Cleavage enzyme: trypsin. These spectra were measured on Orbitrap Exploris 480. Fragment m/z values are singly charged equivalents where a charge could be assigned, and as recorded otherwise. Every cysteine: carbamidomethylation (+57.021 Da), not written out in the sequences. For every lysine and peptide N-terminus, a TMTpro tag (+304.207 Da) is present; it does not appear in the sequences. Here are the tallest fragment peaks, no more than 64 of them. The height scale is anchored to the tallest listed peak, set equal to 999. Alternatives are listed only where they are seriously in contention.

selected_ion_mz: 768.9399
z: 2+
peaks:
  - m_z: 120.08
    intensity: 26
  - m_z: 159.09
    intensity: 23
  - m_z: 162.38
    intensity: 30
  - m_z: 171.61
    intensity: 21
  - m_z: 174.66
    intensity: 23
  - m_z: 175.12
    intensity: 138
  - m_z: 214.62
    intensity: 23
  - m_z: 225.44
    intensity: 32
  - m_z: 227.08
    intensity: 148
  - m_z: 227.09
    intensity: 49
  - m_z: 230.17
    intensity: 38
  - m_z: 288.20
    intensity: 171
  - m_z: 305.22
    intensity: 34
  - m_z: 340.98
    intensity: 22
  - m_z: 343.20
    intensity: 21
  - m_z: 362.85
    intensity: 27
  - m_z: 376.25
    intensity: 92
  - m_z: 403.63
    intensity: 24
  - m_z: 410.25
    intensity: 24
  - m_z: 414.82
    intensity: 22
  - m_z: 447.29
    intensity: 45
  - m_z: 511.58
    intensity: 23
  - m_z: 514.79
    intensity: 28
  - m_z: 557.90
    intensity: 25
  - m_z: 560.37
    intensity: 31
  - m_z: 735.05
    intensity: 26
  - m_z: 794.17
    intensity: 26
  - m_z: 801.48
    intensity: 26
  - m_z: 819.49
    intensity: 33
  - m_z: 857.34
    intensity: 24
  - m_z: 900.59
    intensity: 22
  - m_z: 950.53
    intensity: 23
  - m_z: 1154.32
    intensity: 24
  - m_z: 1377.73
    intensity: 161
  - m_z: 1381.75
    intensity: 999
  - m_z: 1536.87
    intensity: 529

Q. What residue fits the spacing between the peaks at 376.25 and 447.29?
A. Here the gap is 71.04, a match for alanine (A) with its residue mass of 71.04.

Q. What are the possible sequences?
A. AAITASMVAELR
How sure: 0.99

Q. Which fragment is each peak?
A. y1 (175.12); y2 (288.20); tag ion (305.22); b1 (376.25); b2 (447.29); b3 (560.37); b6-H2O (801.48); b6 (819.49); b7 (950.53); precursor (1536.87)

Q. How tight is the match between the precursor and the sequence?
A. Calculation gives m/z 768.9406, hence an error of -0.9 ppm.

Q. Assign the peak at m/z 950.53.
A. m/z 950.53 is identified as b7, representing the first 7 residues (AAITASM), charge 1+.

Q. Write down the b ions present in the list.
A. b1, b2, b3, b6 and b7.